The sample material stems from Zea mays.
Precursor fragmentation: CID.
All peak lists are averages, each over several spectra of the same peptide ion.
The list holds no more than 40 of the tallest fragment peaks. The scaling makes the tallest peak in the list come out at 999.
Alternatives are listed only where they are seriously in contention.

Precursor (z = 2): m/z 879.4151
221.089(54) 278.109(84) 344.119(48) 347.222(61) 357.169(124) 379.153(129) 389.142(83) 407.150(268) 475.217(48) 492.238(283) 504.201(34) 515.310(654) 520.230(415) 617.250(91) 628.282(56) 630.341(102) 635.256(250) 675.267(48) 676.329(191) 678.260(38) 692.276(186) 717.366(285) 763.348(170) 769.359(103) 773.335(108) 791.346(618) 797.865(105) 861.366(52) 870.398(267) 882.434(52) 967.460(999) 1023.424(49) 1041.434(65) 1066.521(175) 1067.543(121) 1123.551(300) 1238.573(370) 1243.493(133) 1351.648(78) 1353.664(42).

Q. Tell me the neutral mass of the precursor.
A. That works out to 1756.816 Da: (m/z − 1.00728) × 2.

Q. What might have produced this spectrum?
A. YGGELN(deam)GVSYSDPATVK - 99%

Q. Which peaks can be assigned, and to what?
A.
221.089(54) [b2] 278.109(84) [b3] 344.119(48) [none] 347.222(61) [y3] 357.169(124) [internal GGEL] 379.153(129) [a4] 389.142(83) [b4-H2O] 407.150(268) [b4] 475.217(48) [none] 492.238(283) [a5] 504.201(34) [none] 515.310(654) [y5] 520.230(415) [b5] 617.250(91) [b6-H2O] 628.282(56) [none] 630.341(102) [y6] 635.256(250) [b6] 675.267(48) [none] 676.329(191) [y13++] 678.260(38) [none] 692.276(186) [b7] 717.366(285) [y7] 763.348(170) [a8] 769.359(103) [y15++] 773.335(108) [b8-H2O] 791.346(618) [b8] 797.865(105) [y16++] 861.366(52) [none] 870.398(267) [precursor-H2O++] 882.434(52) [none] 967.460(999) [y9] 1023.424(49) [b10-H2O] 1041.434(65) [b10] 1066.521(175) [y10] 1067.543(121) [none] 1123.551(300) [y11] 1238.573(370) [y12] 1243.493(133) [b12] 1351.648(78) [y13] 1353.664(42) [none].

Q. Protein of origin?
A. Photosystem II CP47 reaction center protein (psbB, P05641), residues 402 to 418.

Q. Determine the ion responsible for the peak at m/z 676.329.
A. m/z 676.329 is assigned as y13++, that is, the last 13 residues (LNGVSYSDPATVK), charge 2+.

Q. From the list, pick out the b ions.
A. b2, b3, b4, b5, b6, b7, b8, b10 and b12.